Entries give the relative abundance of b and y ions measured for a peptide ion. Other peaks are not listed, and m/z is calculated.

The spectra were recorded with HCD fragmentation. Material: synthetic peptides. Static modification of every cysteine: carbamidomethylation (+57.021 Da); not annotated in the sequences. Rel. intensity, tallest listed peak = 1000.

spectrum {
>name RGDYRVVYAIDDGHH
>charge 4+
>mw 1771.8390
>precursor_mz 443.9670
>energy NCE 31
#m/z	Relative intensity	annotation
156.077	160	y(1)
175.582	10	y(3)²⁺
233.096	20	y(4)²⁺
290.609	30	y(5)²⁺
293.136	20	y(2)
324.664	40	b(5)²⁺
329.157	110	b(3)
347.151	20	y(6)²⁺
350.157	70	y(3)
374.198	40	b(6)²⁺
423.733	230	b(7)²⁺
465.184	100	y(4)
505.264	570	b(8)²⁺
540.783	1000	b(9)²⁺
580.211	300	y(5)
597.325	60	b(10)²⁺
654.838	40	b(11)²⁺
693.295	30	y(6)
}

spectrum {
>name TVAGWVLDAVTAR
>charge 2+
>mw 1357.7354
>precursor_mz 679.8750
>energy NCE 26
#m/z	Relative intensity	annotation
175.119	50	y(1)
201.123	1000	b(2)
246.156	60	y(2)
272.160	340	b(3)
329.182	220	b(4)
347.204	230	y(3)
446.272	130	y(4)
515.261	220	b(5)
515.788	90	y(9)²⁺
517.309	210	y(5)
544.298	20	y(10)²⁺
579.817	150	y(11)²⁺
614.330	130	b(6)
629.351	20	y(12)²⁺
632.336	450	y(6)
727.414	30	b(7)
745.420	870	y(7)
842.441	10	b(8)
844.489	740	y(8)
913.478	10	b(9)
1030.568	170	y(9)
1087.589	320	y(10)
1158.627	550	y(11)
}

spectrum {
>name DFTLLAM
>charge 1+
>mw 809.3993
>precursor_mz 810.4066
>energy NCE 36
#m/z	Relative intensity	annotation
150.058	43	y(1)
221.095	86	y(2)
263.103	343	b(2)
334.180	29	y(3)
364.150	1000	b(3)
477.234	200	b(4)
590.318	43	b(5)
}

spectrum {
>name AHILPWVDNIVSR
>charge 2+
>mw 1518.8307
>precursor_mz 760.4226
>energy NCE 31
#m/z	Relative intensity	annotation
175.119	10	y(1)
209.103	580	b(2)
322.187	750	b(3)
361.219	10	y(3)
435.271	150	b(4)
543.291	30	y(9)²⁺
588.346	120	y(5)
599.833	10	y(10)²⁺
703.373	30	y(6)
724.904	10	y(12)²⁺
802.442	30	y(7)
988.521	50	y(8)
1085.574	1000	y(9)
1198.658	280	y(10)
1311.742	160	y(11)
}

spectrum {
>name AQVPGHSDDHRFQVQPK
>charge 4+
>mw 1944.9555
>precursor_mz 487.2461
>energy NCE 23
#m/z	Relative intensity	annotation
200.103	320	b(2)
244.166	20	y(2)
299.171	60	b(3)
498.580	40	y(12)³⁺
517.587	30	y(13)³⁺
520.293	330	y(8)²⁺
549.938	970	y(14)³⁺
577.807	20	y(9)²⁺
582.961	1000	y(15)³⁺
625.647	30	y(16)³⁺
635.320	10	y(10)²⁺
678.836	40	y(11)²⁺
775.877	30	y(13)²⁺
824.403	30	y(14)²⁺
}

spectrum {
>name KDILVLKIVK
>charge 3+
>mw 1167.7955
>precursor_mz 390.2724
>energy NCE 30
#m/z	Relative intensity	annotation
147.113	893	y(1)
244.129	357	b(2)
246.181	821	y(2)
300.726	286	y(5)²⁺
357.213	571	b(3)
359.265	714	y(3)
406.802	250	y(7)²⁺
470.297	643	b(4)
487.360	821	y(4)
520.858	321	y(9)²⁺
569.366	393	b(5)
600.444	1000	y(5)
699.513	643	y(6)
812.597	607	y(7)
}

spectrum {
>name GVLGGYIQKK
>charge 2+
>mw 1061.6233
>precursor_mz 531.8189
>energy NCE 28
#m/z	Relative intensity	annotation
147.113	100	y(1)
157.097	200	b(2)
270.181	90	b(3)
275.208	70	y(2)
327.203	30	b(4)
368.721	40	y(6)²⁺
397.232	190	y(7)²⁺
403.266	50	y(3)
453.774	1000	y(8)²⁺
503.308	50	y(9)²⁺
516.350	60	y(4)
547.287	30	b(6)
660.372	20	b(7)
679.414	40	y(5)
736.435	200	y(6)
788.430	10	b(8)
793.457	900	y(7)
906.541	490	y(8)
916.525	30	b(9)
}

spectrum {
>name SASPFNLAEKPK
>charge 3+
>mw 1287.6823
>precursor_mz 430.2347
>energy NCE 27
#m/z	Relative intensity	annotation
147.113	40	y(1)
159.076	680	b(2)
244.166	380	y(2)
246.108	150	b(3)
286.674	40	y(5)²⁺
343.216	20	y(6)²⁺
372.261	150	y(3)
473.771	170	y(8)²⁺
490.230	20	b(5)
501.303	290	y(4)
522.298	950	y(9)²⁺
565.814	1000	y(10)²⁺
572.340	570	y(5)
601.332	80	y(11)²⁺
604.273	70	b(6)
685.424	220	y(6)
717.357	30	b(7)
799.467	320	y(7)
946.536	220	y(8)
}